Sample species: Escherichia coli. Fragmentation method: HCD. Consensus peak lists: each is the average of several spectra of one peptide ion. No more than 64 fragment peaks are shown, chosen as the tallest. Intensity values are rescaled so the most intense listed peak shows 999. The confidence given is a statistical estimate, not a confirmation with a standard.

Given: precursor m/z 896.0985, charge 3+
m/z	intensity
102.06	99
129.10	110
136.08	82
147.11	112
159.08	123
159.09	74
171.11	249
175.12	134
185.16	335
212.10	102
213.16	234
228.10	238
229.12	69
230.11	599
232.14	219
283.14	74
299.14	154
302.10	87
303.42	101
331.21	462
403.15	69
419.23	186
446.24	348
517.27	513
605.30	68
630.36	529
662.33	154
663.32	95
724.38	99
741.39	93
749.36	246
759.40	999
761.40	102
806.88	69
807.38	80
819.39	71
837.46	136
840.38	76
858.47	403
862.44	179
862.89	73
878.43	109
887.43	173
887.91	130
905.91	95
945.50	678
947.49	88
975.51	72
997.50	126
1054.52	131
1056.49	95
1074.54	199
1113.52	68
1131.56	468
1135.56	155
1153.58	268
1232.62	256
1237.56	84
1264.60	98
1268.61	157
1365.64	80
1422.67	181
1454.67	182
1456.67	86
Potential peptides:
1. VLTC[+57.0215]LHLC[+57.0215]GVDGETGESVELADVGR - confident
Modified residues: carbamidomethylation on C4 and carbamidomethylation on C8
Molecular formula: C111H184N32O41S2
Share of listed intensity explained: 64%
Backbone bonds with an ion: 20 of 24
Fragment matches: {"102.06": "immonium E", "159.08": "TG internal", "175.12": "y1", "185.16": "a2", "213.16": "b2", "229.12": "VE internal", "232.14": "y2", "302.10": "DGE internal", "331.21": "y3", "403.15": "DGET internal", "446.24": "y4", "517.27": "y5", "630.36": "y6", "663.32": "b12(2+)", "724.38": "b6", "741.39": "y7-18", "759.40": "y7", "806.88": "b15(2+)", "807.38": "b15(2+) M+1", "837.46": "b7", "858.47": "y8", "905.91": "b17-18(2+)", "945.50": "y9", "997.50": "b8", "1054.52": "b9", "1074.54": "y10", "1131.56": "y11", "1153.58": "b10", "1232.62": "y12", "1237.56": "y23(2+)", "1268.61": "b11", "1454.67": "b13"}